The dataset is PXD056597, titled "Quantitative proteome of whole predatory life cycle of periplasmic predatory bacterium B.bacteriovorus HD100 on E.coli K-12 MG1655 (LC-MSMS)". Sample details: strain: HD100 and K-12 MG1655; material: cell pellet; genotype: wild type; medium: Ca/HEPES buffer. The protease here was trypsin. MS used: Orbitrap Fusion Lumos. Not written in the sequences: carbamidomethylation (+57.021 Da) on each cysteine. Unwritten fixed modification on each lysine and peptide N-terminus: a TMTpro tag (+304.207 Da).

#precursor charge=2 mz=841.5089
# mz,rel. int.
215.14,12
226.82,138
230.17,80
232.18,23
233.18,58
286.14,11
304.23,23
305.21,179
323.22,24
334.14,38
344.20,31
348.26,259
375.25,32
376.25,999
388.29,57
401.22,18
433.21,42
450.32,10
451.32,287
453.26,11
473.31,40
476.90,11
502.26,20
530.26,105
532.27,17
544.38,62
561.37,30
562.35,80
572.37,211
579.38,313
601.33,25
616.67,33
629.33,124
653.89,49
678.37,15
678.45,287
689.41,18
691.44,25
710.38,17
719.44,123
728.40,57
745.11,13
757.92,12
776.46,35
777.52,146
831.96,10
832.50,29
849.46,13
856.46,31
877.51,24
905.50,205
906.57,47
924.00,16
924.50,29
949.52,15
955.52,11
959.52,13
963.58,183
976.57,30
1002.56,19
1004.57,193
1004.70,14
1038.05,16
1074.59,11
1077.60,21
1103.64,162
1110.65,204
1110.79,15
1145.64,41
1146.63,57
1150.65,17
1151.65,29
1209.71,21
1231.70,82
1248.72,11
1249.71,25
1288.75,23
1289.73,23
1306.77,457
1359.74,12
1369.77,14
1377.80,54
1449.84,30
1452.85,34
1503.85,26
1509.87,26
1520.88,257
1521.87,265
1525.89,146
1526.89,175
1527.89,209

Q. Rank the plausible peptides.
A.
* APVFGEVVQK - 99%

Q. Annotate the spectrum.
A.
376.25,b_1
1306.77,y_9
579.38,y_2
451.32,y_1
678.45,y_3
348.26,a_1
572.37,b_3
905.50,b_6
1110.65,y_7
1004.57,b_7
963.58,y_6
305.21,cleaved tag
1103.64,b_8
777.52,y_4
629.33,internal PVFGEV
719.44,b_4
530.26,internal PVFGE
1231.70,b_9
562.35,y_2-NH3
544.38,a_3
653.89,y_9^2
906.57,y_5
433.21,internal VFGE
473.31,b_2
334.14,internal FGE
776.46,b_5
344.20,internal PVF
976.57,a_7
561.37,y_2-H2O
832.50,parent-H2O^2
691.44,a_4
877.51,a_6
1289.73,y_9-NH3
1288.75,y_9-H2O
1209.71,y_8
401.22,internal PVFG
286.14,internal GEV

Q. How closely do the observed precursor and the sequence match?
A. The mass error is -1.6 ppm, as the calculated m/z is 841.5103.

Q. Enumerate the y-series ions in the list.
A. y1, y2, y3, y4, y5, y6, y7, y8 and y9.

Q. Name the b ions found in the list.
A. b1, b2, b3, b4, b5, b6, b7, b8 and b9.

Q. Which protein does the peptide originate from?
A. PilC bacterial type II secretion system protein (pilC, Q6MMW2), residues 259 to 268.